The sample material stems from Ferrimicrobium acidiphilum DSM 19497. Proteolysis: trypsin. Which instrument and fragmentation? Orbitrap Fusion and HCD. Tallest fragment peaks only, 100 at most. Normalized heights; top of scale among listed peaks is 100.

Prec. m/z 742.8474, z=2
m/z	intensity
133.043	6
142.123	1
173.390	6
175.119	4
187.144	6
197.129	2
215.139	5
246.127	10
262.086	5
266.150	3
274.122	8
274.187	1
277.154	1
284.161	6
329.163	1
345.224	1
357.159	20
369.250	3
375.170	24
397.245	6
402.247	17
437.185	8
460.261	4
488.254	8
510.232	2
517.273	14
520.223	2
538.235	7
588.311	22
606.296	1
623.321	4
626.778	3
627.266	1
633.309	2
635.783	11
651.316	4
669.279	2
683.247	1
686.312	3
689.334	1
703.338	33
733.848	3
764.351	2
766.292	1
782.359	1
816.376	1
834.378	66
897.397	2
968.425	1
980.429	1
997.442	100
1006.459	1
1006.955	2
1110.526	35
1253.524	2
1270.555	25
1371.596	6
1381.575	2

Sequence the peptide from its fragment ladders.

The precursor appears at m/z 742.8474 with charge 2+; its neutral mass is 1483.680 Da.

y series from the C-terminal end, starting value H2O + H+ (19.018):
y1 175.119: +156.101 = R
y2 274.187: +99.068 = V
y3 345.224: +71.037 = A
y4 402.247: +57.023 = G
y5 517.273: +115.026 = possibly D
y6 588.311: +71.038 = A
y7 703.338: +115.027 = D
y8 834.378: +131.040 = M
y9 997.442: +163.064 = Y
y10 1110.526: +113.084 = L/I
y11 1270.555: +160.029 = C(+57.02)
y12 1371.596: +101.041 = T
Gap from the last y ion to MH+: 113.09 = L/I

Start at 1.007 (a proton) and follow the b series from the N-terminus:
b2 215.139: +214.132 = a gap, perhaps L/I + T
b3 375.170: +160.031 = C(+57.02)
b4 488.254: +113.084 = L/I
b5 651.316: +163.062 = Y
b6 782.359: +131.043 = M
b? 968.425: +186.066 = a gap, perhaps W, or A + D, or E + G

Putting the steps together: LTC(cam)LYMDA[115.026 Da]GAVR. This is not a full sequence. I and L are not distinguished.

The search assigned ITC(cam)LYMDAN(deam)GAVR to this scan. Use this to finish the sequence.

The gap of 115.026 is N(deam), calculated 115.027.
Whole peptide: calculated 1483.680 Da, measured 1483.680.

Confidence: very high, 99%
Annotated peaks: 133.043 [imm. C(cam)]; 175.119 [y1]; 187.144 [a2]; 197.129 [b2-H2O]; 215.139 [b2]; 246.127 [int C(cam)L-CO]; 262.086 [int TC(cam)]; 274.122 [int C(cam)L]; 274.187 [y2]; 277.154 [int LY]; 345.224 [y3]; 357.159 [b3-H2O]; 375.170 [b3]; 402.247 [y4]; 437.185 [int C(cam)LY]; 460.261 [a4]; 488.254 [b4]; 517.273 [y5]; 538.235 [int TC(cam)LY]; 588.311 [y6]; 623.321 [a5]; 626.778 [y11-H2O++]; 627.266 [y11-NH3++]; 633.309 [b5-H2O]; 635.783 [y11++]; 651.316 [b5]; 686.312 [y12++]; 703.338 [y7]; 733.848 [precursor-H2O++]; 764.351 [b6-H2O]; 782.359 [b6]; 834.378 [y8]; 968.425 [b8]; 997.442 [y9]; 1110.526 [y10]; 1253.524 [y11-NH3]; 1270.555 [y11]; 1371.596 [y12]